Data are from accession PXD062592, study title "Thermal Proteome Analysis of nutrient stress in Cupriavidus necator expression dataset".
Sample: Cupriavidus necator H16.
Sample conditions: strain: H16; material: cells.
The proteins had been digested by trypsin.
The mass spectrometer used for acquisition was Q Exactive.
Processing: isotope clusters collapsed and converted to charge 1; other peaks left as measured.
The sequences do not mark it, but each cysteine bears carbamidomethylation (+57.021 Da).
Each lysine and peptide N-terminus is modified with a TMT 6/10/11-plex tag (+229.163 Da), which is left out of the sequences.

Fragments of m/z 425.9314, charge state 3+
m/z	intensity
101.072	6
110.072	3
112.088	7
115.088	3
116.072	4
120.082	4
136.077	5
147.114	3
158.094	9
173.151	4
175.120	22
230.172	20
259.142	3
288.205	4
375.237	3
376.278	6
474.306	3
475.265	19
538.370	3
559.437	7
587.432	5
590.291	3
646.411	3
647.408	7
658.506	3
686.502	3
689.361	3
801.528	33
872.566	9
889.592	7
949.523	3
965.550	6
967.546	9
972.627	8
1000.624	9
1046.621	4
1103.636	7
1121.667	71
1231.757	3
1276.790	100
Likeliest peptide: KVDAQTR
Assignment confidence: 99%
Elemental formula: C49[13C]8H100N14[15N]2O16
Theoretical neutral mass: 1274.7712 Da
Precursor error: +0.9 ppm
Cleavages seen: 6 of 6
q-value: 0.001
From protein: 2,3,4,5-tetrahydropyridine-2,6-dicarboxylate N-succinyltransferase (dapD, Q0KA05)
Location: 257-263
Species: Cupriavidus necator
Order not shown by the fragments: none
Fragment annotation: {"801.528": "b3+", "175.120": "y1+", "230.172": "intact tag", "475.265": "y4+", "872.566": "b4+", "1000.624": "b5+", "158.094": "y1-NH3+", "972.627": "a5+", "112.088": "immonium R-NH3", "559.437": "a1+", "101.072": "immonium Q", "587.432": "b1+", "590.291": "y5+", "259.142": "y2-NH3+", "658.506": "a2+", "686.502": "b2+", "689.361": "y6+"}